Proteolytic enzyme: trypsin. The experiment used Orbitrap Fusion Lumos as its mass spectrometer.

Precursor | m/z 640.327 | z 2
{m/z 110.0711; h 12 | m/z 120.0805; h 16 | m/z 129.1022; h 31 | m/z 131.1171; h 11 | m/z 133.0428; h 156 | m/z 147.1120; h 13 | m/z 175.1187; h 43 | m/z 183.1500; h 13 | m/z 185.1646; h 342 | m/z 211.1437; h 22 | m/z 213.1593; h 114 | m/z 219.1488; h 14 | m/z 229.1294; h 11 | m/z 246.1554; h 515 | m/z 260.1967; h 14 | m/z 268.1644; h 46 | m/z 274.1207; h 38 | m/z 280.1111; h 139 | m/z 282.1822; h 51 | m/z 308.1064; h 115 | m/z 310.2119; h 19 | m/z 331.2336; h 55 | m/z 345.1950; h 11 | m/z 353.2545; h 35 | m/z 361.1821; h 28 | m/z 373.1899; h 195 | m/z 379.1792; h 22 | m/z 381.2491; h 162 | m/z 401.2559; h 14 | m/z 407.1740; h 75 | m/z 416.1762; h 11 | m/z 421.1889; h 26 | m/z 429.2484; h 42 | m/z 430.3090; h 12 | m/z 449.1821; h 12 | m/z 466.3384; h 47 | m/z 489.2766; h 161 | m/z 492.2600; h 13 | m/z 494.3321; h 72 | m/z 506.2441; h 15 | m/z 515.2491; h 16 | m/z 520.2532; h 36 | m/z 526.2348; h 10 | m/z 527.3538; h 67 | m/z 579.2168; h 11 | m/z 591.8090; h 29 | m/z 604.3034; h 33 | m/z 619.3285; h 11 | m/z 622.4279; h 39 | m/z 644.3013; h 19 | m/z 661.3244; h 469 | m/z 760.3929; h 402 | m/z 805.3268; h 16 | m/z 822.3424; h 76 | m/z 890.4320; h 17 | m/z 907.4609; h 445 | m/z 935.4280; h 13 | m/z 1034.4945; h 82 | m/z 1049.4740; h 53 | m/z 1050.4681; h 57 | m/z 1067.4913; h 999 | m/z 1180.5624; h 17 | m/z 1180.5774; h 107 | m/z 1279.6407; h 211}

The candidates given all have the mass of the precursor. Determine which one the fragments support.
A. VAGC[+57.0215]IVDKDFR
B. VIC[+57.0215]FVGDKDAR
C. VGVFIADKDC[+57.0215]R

B
The b and y ions that match come to 2 for A, 15 for B and 2 for C.

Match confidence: 99%
Labelled peaks: y1 at 175.1187, y2 at 246.1554, y3 at 361.1821, y4 at 489.2766, y5 at 604.3034, y6 at 661.3244, y7 at 760.3929, y8 at 907.4609, y9 at 1067.4913, y10 at 1180.5774, b2 at 213.1593, b3 at 373.1899, b4 at 520.2532, b5 at 619.3285, b9 at 1034.4945, y2-NH3 at 229.1294, y6-NH3 at 644.3013, y8-NH3 at 890.4320, y9-H2O at 1049.4740, y9-NH3 at 1050.4681, a2 at 185.1646, a3 at 345.1950, a4 at 492.2600, prec at 1279.6407, int. IC[+57.0215] at 274.1207, int. C[+57.0215]F-CO at 280.1111, int. C[+57.0215]F at 308.1064, int. C[+57.0215]FV at 407.1740, int. GDKD at 416.1762, int. IC[+57.0215]F at 421.1889, Imm-F at 120.0805, Imm-C(cam) at 133.0428